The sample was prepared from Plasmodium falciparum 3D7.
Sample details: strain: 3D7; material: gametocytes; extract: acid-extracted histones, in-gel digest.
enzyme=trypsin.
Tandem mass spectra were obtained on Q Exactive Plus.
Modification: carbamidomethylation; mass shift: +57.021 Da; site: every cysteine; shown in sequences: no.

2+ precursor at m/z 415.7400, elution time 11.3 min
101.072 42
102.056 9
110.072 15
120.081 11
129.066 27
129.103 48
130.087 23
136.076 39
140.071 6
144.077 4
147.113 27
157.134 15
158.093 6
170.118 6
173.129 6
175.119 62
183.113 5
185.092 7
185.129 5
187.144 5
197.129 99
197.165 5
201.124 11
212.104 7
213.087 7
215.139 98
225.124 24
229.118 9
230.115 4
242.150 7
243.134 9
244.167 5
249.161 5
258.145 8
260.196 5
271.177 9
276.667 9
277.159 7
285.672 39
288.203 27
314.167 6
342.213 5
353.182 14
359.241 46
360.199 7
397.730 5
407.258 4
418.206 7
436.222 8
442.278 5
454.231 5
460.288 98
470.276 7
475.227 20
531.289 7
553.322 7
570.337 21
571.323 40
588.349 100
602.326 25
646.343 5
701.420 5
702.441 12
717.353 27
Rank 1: EIQTAIR
Reliability: confident, 99%
Not ruled out: none found
Chemical formula: C35H63N11O12; Theoretical neutral mass: 829.4658 Da; Matched intensity: 56%; Protein match: Histone H2B (PF3D7_1105100, Q8IIV1); Location: 86-92; Taxon: Plasmodium falciparum; Precursor neutral mass: 829.465 Da
Assigned peaks:
101.072 42 imm Q
102.056 9 a1
110.072 15 ?
120.081 11 ?
129.066 27 ?
129.103 48 ?
130.087 23 ?
136.076 39 ?
140.071 6 ?
144.077 4 ?
147.113 27 ?
157.134 15 AI-CO internal
158.093 6 y1-NH3
170.118 6 ?
173.129 6 ?
175.119 62 y1
183.113 5 ?
185.092 7 ?
185.129 5 AI internal
187.144 5 ?
197.129 99 ?
197.165 5 ?
201.124 11 ?
212.104 7 QT-H2O internal
213.087 7 ?
215.139 98 a2
225.124 24 b2-H2O
229.118 9 ?
230.115 4 QT internal
242.150 7 IQ internal
243.134 9 b2
244.167 5 ?
249.161 5 ?
258.145 8 ?
260.196 5 ?
271.177 9 y2-NH3
276.667 9 ?
277.159 7 ?
285.672 39 y5-H2O^2+
288.203 27 y2
314.167 6 ?
342.213 5 y3-NH3
353.182 14 b3-H2O
359.241 46 y3
360.199 7 ?
397.730 5 ?
407.258 4 ?
418.206 7 ?
436.222 8 ?
442.278 5 y4-H2O
454.231 5 b4-H2O
460.288 98 y4
470.276 7 ?
475.227 20 ?
531.289 7 ?
553.322 7 ?
570.337 21 y5-H2O
571.323 40 y5-NH3
588.349 100 y5
602.326 25 ?
646.343 5 ?
701.420 5 ?
702.441 12 ?
717.353 27 ?